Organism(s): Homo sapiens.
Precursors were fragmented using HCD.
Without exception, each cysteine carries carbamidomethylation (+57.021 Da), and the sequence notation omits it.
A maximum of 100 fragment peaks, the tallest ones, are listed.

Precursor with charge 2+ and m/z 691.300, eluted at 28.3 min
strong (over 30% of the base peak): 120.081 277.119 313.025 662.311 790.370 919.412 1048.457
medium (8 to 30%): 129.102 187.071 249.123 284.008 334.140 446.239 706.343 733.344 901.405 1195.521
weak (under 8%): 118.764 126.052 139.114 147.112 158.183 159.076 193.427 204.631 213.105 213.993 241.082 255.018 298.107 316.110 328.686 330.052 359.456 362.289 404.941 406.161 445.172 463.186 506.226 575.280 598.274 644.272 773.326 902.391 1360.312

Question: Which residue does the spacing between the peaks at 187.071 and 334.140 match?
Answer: Difference 147.069, in line with phenylalanine (F) (residue mass 147.068).

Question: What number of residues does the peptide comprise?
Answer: 13 residues.

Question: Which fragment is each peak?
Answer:
mz,ion
790.370,y8
919.412,y9
120.081,imm. F
662.311,y6
277.119,internal EF
1048.457,y10
187.071,b2
249.123,internal EF-CO
334.140,b3
901.405,y9-H2O
446.239,y4
129.102,y1-H2O
1195.521,y11
733.344,y7
445.172,b4-H2O
463.186,b4
902.391,y9-NH3
159.076,a2
575.280,y5
598.274,y11(2+)
406.161,internal EFE
147.112,y1

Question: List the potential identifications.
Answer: GEFEEGASENNAK
Posterior probability: 0.99